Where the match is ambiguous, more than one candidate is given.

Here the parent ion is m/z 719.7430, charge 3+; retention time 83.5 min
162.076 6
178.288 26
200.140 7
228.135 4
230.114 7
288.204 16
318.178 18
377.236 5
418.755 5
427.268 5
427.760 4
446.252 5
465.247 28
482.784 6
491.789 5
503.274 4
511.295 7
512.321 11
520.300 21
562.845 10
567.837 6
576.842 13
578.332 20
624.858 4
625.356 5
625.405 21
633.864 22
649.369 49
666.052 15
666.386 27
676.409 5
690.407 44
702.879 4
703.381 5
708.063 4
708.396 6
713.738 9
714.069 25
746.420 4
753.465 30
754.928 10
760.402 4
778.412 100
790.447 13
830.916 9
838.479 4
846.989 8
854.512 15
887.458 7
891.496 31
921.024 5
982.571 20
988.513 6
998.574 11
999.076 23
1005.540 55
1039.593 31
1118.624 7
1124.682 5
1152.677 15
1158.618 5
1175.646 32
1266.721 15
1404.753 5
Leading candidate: LREILQTQGLNIEALFRE(me), probable, 90%
Mods: methylation on E18
Calculated mass: 2156.1954 Da
Error: +5.5 ppm
Intensity explained: 86%
Protein: RNA polymerase sigma factor RpoS (rpoS, P13445)
Residues: 313-330
Taxon: Escherichia coli
Measured neutral mass: 2156.207 Da
Order taken from the database: L1-I4
Peak assignments: y1+ (162.076); int(LN-CO) (200.140); int(LN) (228.135); int(QT) (230.114); y2+ (318.178); b6++ (377.236); b7-H2O++ (418.755); b7++ (427.760); y7++ (446.252); y3+ (465.247); b8-H2O++ (482.784); b8++ (491.789); y8++ (503.274); b9-H2O++ (511.295); b4+ (512.321); b9++ (520.300); b10-H2O++ (567.837); b10++ (576.842); y4+ (578.332); b11-H2O++ (624.858); b11-NH3++ (625.356); b5+ (625.405); b11++ (633.864); y5+ (649.369); b12++ (690.407); y12++ (702.879); y12++ M+1 (703.381); p-H2O+++ (713.738); p-NH3+++ (714.069); b13-NH3++ (746.420); b6+ (753.465); b13++ (754.928); y6-H2O+ (760.402); y6+ (778.412); b14++ (790.447); b15-NH3++ (838.479); b15++ (846.989); b7+ (854.512); y7+ (891.496); b8+ (982.571); y8-NH3+ (988.513); b17++ (998.574); b17++ M+1 (999.076); y8+ (1005.540); b9+ (1039.593); y9+ (1118.624); a10+ (1124.682); b10+ (1152.677); y10-NH3+ (1158.618); y10+ (1175.646); b11+ (1266.721); y12+ (1404.753)

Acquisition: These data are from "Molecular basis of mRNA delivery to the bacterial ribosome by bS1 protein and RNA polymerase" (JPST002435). Organism: Escherichia coli. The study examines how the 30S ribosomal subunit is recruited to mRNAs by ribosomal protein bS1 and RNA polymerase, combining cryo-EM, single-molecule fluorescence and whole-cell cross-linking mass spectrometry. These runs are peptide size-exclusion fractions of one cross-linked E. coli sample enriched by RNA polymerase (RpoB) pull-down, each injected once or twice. The sample: fraction: peptide SEC fraction 8. Digestion of the proteins employed trypsin. Instrument and fragmentation method: Orbitrap Fusion Lumos, HCD.